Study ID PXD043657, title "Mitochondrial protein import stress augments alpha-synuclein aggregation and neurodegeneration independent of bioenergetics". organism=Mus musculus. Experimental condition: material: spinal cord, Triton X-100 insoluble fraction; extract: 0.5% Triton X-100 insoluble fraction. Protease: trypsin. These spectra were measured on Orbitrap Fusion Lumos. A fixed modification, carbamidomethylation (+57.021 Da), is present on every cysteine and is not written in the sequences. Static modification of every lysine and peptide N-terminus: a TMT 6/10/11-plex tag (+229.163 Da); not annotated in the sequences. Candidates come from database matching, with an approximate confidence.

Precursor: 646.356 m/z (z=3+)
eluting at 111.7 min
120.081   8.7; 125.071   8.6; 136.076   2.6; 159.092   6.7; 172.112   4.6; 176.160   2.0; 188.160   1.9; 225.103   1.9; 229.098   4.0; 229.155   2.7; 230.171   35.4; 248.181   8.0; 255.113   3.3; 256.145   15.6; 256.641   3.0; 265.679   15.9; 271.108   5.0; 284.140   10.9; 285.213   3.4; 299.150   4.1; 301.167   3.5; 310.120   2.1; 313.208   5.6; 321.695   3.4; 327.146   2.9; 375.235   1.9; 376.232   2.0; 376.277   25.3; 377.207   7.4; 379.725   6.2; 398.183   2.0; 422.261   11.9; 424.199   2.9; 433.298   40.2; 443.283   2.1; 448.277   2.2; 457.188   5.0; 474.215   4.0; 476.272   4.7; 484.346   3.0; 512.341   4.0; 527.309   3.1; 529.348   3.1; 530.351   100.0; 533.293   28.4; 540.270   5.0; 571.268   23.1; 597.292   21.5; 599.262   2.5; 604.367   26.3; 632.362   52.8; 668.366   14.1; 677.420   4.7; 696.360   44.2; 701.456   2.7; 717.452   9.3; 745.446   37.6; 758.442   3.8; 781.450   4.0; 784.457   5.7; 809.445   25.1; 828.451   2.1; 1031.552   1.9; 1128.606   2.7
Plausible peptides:
1. M(+15.99)YGVLPWN(-17.03)AFPGK (75%)
2. something unlisted (25%)
Observed mass: 1936.046 Da
Fragment matches:
120.081 F immonium
136.076 Y immonium
159.092 W immonium
230.171 intact tag
256.145 PW-CO internal
265.679 y3++
284.140 PW internal
376.277 y1
377.207 b1
433.298 y2
476.272 b2-CH4SO
512.341 y3-H2O
530.351 y3
533.293 b3-CH4SO
540.270 b2
597.292 b3
599.262 PWN(-17.03)AF internal
632.362 b4-CH4SO
668.366 a4
677.420 y4
696.360 b4
745.446 b5-CH4SO
781.450 a5
809.445 b5
828.451 y6-NH3
1031.552 y7
1128.606 y8